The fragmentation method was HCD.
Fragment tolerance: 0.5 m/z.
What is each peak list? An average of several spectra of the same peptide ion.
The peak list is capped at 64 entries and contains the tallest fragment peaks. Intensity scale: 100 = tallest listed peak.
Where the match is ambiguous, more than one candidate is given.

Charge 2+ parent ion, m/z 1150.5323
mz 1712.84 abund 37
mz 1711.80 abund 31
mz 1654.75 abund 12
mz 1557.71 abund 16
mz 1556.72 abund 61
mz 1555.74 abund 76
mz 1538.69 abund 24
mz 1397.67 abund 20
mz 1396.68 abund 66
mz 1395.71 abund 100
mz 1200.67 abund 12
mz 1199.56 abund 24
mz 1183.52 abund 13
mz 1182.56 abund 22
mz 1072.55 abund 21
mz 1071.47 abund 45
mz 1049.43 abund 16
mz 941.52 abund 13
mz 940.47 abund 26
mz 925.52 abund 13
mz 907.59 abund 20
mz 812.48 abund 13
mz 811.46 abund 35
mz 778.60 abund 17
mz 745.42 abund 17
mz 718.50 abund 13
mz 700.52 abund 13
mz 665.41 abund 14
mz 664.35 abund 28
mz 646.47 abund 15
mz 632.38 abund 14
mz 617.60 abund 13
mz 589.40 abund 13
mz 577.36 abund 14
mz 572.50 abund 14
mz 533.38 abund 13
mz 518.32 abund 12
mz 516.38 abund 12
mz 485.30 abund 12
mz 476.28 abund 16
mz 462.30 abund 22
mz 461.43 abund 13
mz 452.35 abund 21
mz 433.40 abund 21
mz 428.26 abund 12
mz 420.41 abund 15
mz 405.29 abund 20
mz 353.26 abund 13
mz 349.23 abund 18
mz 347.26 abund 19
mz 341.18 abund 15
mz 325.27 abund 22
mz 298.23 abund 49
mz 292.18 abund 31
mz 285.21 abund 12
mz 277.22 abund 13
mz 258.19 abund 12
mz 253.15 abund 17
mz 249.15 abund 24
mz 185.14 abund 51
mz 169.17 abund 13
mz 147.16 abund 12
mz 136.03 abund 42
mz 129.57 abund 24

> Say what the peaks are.
y1 +K 147.16, y3 +AE 347.26, y4 +D 462.30, y5 +D 577.36, y6 +S 664.35, y7 +F 811.46, y8 +E 940.47, y9 +M 1071.47, y10 +Q 1199.56, y12 +PV 1395.71, y13 +C[Carbamidomethyl] 1555.74, y13^2+ 778.60, y14 +V 1654.75, y15 +G 1711.80, b2 +LA 185.14, b3 +L 298.23, b4 +Y 461.43, b5 +Q 589.40, b6 +G 646.47, b7 +V 745.42, y2-18 258.19, y10-17 1182.56, y13-17 1538.69, b5-17 572.50, a4 433.40, immonium Y 136.03, y6 M+1 665.41, y7 M+1 812.48, y8 M+1 941.52, y9 M+1 1072.55, y10-17 M+1 1183.52, y10 M+1 1200.67, y12 M+1 1396.68, y13 M+1 1556.72, y15 M+1 1712.84

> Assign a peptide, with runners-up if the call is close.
{"LALYQGVC[Carbamidomethyl]PVQMEFSDDAEK": "confident"}

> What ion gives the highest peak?
m/z 1395.71 represents y12, namely the last 12 residues (PVQMEFSDDAEK), charge 1+.